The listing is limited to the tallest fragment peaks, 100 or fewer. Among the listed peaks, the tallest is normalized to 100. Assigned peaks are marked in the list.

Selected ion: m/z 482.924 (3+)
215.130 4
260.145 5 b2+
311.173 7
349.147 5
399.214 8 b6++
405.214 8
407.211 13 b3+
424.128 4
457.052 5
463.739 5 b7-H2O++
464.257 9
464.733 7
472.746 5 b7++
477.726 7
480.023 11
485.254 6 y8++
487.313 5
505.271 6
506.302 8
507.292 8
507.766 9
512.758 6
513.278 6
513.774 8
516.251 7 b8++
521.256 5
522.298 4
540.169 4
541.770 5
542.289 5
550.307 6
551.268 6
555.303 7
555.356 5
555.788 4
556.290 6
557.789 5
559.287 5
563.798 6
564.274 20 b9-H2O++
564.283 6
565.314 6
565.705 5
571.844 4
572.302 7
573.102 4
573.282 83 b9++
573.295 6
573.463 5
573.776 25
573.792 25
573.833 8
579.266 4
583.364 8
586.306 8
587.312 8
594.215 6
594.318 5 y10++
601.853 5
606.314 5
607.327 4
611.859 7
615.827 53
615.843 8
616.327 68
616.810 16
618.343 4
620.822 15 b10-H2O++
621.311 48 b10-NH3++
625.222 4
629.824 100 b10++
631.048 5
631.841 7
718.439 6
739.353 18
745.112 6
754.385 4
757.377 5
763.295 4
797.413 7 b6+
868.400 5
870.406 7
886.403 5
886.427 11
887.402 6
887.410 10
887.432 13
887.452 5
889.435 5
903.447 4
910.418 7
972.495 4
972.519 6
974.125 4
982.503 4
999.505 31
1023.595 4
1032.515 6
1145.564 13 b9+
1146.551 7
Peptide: MKFAYRFSNLLG (0.99)
PTMs: none
Molecular formula: C68H103N17O16S
Calculated mass: 1445.7489 Da
Intensity explained: 33%
Cleavages seen: 8 of 11
Protein: Periodic tryptophan protein 2 homolog (Pwp2, Q8BU03)
Residues: 1-12
Protein's organism: Mus musculus

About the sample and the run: Sample from Mus musculus. Sample preparation did not include digestion with a protease. Spectrometer: timsTOF HT.